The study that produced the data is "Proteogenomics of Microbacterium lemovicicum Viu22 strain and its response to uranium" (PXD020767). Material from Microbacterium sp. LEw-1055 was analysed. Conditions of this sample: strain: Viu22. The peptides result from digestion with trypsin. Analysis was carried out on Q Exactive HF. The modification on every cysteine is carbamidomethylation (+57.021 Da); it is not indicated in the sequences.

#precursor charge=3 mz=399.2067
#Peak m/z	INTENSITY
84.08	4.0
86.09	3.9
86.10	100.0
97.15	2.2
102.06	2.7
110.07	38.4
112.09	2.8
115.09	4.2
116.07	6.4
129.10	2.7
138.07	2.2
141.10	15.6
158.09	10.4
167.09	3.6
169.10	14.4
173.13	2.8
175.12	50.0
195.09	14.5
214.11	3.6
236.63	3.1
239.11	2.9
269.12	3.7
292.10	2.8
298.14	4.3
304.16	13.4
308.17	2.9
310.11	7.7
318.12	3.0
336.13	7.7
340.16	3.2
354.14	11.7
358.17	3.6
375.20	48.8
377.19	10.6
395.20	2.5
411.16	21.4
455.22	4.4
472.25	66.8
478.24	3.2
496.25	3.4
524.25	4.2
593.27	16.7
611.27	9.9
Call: DTHGLSLPAER, probability 99%
Modifications: none; Molecular formula: C50H82N16O18; Theoretical neutral mass: 1194.5993 Da; Precursor error: -0.9 ppm; Share of listed intensity explained: 88%; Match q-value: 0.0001; Measured neutral mass: 1194.598 Da; Stretches of unproven order: D1-H3
Interpreted peaks:
175.12: y1
304.16: y2
375.20: y3
472.25: y4
236.63: y4 2+
354.14: b3
411.16: b4
524.25: b5
611.27: b6
158.09: y1-NH3
358.17: y3-NH3
455.22: y4-NH3
336.13: b3-H2O
593.27: b6-H2O
496.25: a5
141.10: internal PA-CO
167.09: internal HG-CO
169.10: internal PA
195.09: internal HG
239.11: internal TH
298.14: internal PAE
308.17: internal HGL
395.20: internal HGLS
86.10: immonium L/I
102.06: immonium E
110.07: immonium H
112.09: immonium R-NH3